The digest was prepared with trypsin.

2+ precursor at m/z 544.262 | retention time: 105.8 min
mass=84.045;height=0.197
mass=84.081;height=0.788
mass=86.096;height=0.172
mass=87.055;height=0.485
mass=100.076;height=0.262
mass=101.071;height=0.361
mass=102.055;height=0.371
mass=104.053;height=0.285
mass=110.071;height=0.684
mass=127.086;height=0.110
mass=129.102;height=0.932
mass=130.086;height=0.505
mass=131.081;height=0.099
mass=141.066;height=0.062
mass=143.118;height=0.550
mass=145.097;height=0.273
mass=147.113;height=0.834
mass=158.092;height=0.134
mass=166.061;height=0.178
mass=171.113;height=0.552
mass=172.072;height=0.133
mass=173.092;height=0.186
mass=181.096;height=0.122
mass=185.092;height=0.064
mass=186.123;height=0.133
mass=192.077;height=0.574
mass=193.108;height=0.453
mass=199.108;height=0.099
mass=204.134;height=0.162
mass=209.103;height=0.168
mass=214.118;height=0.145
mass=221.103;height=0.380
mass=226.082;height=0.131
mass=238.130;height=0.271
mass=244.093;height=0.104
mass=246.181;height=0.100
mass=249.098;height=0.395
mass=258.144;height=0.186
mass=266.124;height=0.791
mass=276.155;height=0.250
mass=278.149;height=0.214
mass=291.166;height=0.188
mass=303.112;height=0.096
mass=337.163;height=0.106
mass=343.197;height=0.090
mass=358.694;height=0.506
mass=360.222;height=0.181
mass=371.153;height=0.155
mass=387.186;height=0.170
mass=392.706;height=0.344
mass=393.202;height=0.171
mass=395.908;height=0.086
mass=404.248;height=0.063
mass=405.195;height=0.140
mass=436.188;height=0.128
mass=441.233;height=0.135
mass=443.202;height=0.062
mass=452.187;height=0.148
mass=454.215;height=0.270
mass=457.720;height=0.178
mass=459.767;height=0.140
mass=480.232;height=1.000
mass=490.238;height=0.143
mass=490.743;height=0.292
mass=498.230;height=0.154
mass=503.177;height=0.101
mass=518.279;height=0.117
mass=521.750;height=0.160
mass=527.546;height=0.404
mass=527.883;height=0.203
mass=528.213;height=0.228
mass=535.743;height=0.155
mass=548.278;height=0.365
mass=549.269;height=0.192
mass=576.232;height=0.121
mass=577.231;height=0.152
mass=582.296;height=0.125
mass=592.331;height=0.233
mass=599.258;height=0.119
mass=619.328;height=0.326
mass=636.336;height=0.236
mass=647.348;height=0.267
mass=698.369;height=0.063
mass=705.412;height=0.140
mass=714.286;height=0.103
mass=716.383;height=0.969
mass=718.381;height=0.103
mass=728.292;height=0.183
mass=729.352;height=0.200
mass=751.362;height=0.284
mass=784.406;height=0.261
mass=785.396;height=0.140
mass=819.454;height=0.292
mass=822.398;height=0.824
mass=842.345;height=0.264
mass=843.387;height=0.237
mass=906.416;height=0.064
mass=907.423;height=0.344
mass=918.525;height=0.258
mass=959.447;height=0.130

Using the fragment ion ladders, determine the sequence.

Precursor m/z 544.262, charge 2+, neutral mass 1086.509 Da.

With water plus a proton (19.018) as the starting point, the y ladder from the C-terminus reads:
y1 147.113: +128.095 = K
y2 246.181: +99.068 = V
y3 360.222: +114.041 = N
y5 636.336: +276.114 = possibly E + F
y6 751.362: +115.026 = D
y7 822.398: +71.036 = A
y8 959.447: +137.049 = H
Between the last y ion and the whole peptide (MH+): 128.07 = A with the terminal +57.02

b ions read from the N-terminal end; the starting point is a proton (1.007):
b2 266.124: +265.117 = possibly H + Q
b3 337.163: +71.039 = A
b4 452.187: +115.024 = D
b5 599.258: +147.071 = F
b6 728.292: +129.034 = E
b7 842.345: +114.053 = N
MH+ minus water minus the last b ion: 227.16 = possibly K + V

The peptide comes out as [+57.0215]-AHADFENVK, calculated mass 1086.509 Da.

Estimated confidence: strong, 85%
Labelled peaks: y_1 = 147.11, y_2 = 246.18, y_3 = 360.22, y_5 = 636.34, y_6 = 751.36, y_7 = 822.40, y_8 = 959.45, y_8²⁺ = 480.23, b_2 = 266.12, b_3 = 337.16, b_4 = 452.19, b_5 = 599.26, b_6 = 728.29, b_7 = 842.35, y_1-H2O = 129.10, y_1-NH3 = 130.09, y_3-NH3 = 343.20, a_1 = 101.07, a_2 = 238.13, precursor-NH3²⁺ = 535.74, immonium E-H2O = 84.05, immonium K-NH3 = 84.08, immonium N = 87.06, immonium E = 102.06, immonium H = 110.07